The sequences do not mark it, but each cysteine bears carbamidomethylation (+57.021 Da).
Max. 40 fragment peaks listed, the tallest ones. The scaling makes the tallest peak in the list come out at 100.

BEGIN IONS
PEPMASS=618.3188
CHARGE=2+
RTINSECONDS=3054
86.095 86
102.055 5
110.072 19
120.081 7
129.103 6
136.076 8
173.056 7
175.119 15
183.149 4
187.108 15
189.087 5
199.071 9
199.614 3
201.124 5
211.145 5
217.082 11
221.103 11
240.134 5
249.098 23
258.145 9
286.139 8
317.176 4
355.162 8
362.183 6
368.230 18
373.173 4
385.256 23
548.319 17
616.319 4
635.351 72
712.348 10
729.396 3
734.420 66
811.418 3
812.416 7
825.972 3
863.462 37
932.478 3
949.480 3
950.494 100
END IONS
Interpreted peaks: 175.119 is y1 | 385.256 is y3 | 548.319 is y4 | 635.351 is y5 | 734.420 is y6 | 863.462 is y7 | 950.494 is y8 | 173.056 is b2 | 286.139 is b3 | 373.173 is b4 | 368.230 is y3-NH3 | 932.478 is y8-H2O | 355.162 is b4-H2O | 258.145 is a3 | 183.149 is int(PL-CO) | 187.108 is int(VS) | 189.087 is int(SE-CO) | 199.071 is int(SE-H2O) | 201.124 is int(LS) | 211.145 is int(PL) | 217.082 is int(SE) | 86.095 is L/I immonium | 102.055 is E immonium | 136.076 is Y immonium
Proposed peptides:
1) DGLSEVSYPLR: 0.99
Elemental formula: C54H86N14O19
Monoisotopic mass: 1234.6194 Da
Error: +3.0 ppm
Cleavages seen: 8 of 10
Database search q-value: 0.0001
Taxon: Schistosoma mansoni
Measured neutral mass: 1234.623 Da
Stretches of unproven order: D1-G2, P9-L10

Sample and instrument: Species: Schistosoma mansoni. The sample: material: esophageal fragment; time: adult, 45 days after mouse infection. Proteins were cut into peptides with trypsin.